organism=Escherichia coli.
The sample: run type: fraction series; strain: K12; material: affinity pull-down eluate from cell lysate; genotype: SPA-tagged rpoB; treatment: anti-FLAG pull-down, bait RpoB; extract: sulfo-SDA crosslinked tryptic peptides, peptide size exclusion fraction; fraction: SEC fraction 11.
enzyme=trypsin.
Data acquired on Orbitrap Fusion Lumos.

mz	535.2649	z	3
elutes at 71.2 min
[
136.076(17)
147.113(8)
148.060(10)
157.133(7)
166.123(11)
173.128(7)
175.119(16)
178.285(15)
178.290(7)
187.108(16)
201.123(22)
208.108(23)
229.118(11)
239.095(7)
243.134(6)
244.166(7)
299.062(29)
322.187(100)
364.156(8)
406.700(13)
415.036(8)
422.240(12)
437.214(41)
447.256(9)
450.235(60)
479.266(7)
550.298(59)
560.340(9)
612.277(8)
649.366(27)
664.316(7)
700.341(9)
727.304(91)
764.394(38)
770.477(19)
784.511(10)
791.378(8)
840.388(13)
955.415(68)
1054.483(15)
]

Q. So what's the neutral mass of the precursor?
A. 1602.773 Da; that is (m/z − 1.00728) times 3.

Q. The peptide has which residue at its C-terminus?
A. Arginine, i.e. R.

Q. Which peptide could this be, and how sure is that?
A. YRYEDIDVLDFR (99%)

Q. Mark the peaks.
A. 175.119 = y1; 322.187 = y2; 437.214 = y3; 550.298 = y4; 649.366 = y5; 764.394 = y6; 612.277 = b4; 727.304 = b5; 364.156 = b5++; 840.388 = b6; 955.415 = b7; 1054.483 = b8; 201.123 = internal DI-CO; 229.118 = internal DI; 136.076 = imm(Y)

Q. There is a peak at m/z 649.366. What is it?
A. The ion observed at m/z 649.366 is y5. It represents the last 5 residues (VLDFR), charge 1+.

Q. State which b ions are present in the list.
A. b4, b5, b6, b7 and b8.

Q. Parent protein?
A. Inner membrane protein YlaC (ylaC, P0AAS1), residues 85 to 96.

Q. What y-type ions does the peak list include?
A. y1, y2, y3, y4, y5 and y6.